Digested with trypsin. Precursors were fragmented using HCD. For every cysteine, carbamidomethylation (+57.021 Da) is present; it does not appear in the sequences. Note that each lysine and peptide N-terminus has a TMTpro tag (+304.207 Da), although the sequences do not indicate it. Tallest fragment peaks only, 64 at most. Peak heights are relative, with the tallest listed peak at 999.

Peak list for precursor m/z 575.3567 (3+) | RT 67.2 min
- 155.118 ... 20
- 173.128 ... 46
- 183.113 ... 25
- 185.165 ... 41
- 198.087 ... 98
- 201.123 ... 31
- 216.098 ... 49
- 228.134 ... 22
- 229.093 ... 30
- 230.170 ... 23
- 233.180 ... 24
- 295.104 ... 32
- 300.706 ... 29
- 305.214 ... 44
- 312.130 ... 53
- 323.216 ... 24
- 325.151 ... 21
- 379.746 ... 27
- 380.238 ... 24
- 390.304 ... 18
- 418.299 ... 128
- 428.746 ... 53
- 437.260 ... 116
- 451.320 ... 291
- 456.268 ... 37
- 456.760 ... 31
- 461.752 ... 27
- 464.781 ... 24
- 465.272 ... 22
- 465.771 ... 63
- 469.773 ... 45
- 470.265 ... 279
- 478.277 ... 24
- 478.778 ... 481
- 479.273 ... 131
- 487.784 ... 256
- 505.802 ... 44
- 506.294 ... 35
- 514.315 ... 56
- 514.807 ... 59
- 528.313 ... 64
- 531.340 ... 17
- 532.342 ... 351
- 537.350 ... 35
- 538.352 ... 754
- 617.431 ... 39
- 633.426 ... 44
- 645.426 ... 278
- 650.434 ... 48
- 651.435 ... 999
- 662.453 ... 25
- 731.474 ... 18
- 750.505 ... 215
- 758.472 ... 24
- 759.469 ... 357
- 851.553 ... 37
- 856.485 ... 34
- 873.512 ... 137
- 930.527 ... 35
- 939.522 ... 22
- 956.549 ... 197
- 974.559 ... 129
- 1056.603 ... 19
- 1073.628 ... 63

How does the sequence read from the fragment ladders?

At charge 3+, a precursor m/z of 575.3567 gives a neutral mass of 1723.048 Da.

The y series goes from the C-terminus, and its starting value is water plus a proton (19.018):
y1 451.320: +432.302 = K(+304.21)
y2 538.352: +87.032 = S
y3 651.435: +113.083 = L/I
y4 750.505: +99.070 = V
y5 851.553: +101.048 = T
Interval from the last y ion to the full peptide (MH+): 872.50 = a gap, left open

b series read N-terminus first; origin at a proton (1.007):
b1 418.299: +417.292 = L/I with the terminal +304.21
b2 532.342: +114.043 = N
b3 645.426: +113.084 = L/I
b4 759.469: +114.043 = N
b5 873.512: +114.043 = N
b6 974.559: +101.047 = T
b7 1073.628: +99.069 = V
Beyond the last b ion, up to the whole peptide (MH+, less water): 632.42 = a gap, left open

We match the spectrum to LNLNNTVLSK, calculated mass 1723.049 Da. Telling L from I takes more than these masses.

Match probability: 0.99
Matched peaks:
y1	451.320
y2	538.352
y3	651.435
y4	750.505
y5	851.553
b1	418.299
b2	532.342
b3	645.426
b4	759.469
b5	873.512
b6	974.559
b7	1073.628
y3-H2O	633.426
b5-NH3	856.485
b6-H2O	956.549
b7-NH3	1056.603
a1	390.304
a3	617.431
a4	731.474
internal-TV-CO	173.128
internal-TV-H2O	183.113
internal-NT-H2O	198.087
internal-TV	201.123
internal-NT	216.098
internal-NL	228.134
internal-NN	229.093
cleaved tag	305.214